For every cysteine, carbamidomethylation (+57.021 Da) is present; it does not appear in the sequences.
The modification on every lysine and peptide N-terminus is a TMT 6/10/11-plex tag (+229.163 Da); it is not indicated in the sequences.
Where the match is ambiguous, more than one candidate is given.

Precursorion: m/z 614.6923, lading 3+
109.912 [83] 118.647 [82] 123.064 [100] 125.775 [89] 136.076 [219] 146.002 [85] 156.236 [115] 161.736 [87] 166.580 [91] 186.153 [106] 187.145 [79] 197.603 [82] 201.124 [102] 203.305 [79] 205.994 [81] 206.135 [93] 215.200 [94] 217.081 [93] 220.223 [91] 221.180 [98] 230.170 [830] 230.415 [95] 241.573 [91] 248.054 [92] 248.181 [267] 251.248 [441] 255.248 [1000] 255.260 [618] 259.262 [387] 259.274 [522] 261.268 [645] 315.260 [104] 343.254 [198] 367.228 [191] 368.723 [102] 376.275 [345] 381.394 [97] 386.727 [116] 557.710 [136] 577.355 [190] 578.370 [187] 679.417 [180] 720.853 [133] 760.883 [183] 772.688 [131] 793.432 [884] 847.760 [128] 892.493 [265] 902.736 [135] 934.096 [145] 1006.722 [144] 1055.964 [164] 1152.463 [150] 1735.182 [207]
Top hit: LYASEVASLTTTK [99%]
Chemical formula: C77[13C]8H142N16[15N]2O26 | Precursor mass error: -0.1 ppm | Share of listed intensity explained: 30% | Protein: Short/branched chain specific acyl-CoA dehydrogenase, mitochondrial (MGAL_10B006823, A0A8B6DBZ7) | Position in protein: 367-379 | Precursor neutral mass: 1841.055 Da | Order not fixed by the main ion series: Y2-A3, S4-E5, A7-L9
Peak annotations: y_1+ at 376.275, y_3+ at 578.370, y_4+ at 679.417, b_1+ at 343.254, b_3+ at 577.355, b_5+ at 793.432, b_6+ at 892.493, a_1+ at 315.260, Y immonium at 136.076, tag ion at 230.170

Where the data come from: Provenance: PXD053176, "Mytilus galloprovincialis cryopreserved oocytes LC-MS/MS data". Sample from Mytilus galloprovincialis. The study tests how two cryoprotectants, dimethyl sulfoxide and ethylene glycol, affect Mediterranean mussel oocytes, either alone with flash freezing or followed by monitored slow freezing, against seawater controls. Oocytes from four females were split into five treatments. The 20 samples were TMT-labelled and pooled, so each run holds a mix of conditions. Sample conditions: material: oocytes; multiplexed conditions: seawater control, DMSO 1.5 M, ethylene glycol 1.5 M, each cryoprotectant with flash freezing or monitored slow freezing; fraction: 6. The protein sample was treated with trypsin for digestion. These spectra were measured on LTQ Orbitrap Elite.